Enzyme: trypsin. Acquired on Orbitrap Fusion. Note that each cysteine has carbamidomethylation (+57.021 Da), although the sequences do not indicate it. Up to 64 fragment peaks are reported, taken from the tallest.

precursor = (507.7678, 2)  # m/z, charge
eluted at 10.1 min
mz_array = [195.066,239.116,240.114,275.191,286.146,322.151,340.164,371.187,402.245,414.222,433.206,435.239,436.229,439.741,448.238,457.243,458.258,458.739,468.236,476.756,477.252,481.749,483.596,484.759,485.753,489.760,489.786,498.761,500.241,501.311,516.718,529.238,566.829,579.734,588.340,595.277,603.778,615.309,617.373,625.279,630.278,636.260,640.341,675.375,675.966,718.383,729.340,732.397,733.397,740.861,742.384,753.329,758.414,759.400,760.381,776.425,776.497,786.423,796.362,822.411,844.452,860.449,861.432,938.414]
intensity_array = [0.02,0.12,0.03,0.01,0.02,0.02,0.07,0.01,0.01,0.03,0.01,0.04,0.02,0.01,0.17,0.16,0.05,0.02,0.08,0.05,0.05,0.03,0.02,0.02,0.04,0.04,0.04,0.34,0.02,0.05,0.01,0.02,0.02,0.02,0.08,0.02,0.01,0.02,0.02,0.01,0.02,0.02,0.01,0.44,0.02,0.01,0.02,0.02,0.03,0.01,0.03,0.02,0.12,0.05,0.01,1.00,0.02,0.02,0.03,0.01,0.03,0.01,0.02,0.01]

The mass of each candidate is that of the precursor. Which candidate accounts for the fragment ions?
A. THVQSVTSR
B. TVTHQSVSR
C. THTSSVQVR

Select C (THTSSVQVR). b and y ions matched to peaks: 3 for A, 1 for B and 9 for C.

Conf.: very strong
Matched peaks:
402.245 y3
501.311 y4
588.340 y5
675.375 y6
776.425 y7
457.243 y8^2
239.116 b2
340.164 b3
371.187 b7^2
758.414 y7-H2O
759.400 y7-NH3
448.238 y8-H2O^2
322.151 b3-H2O
595.277 b6-H2O
822.411 b8-H2O
498.761 precursor-H2O^2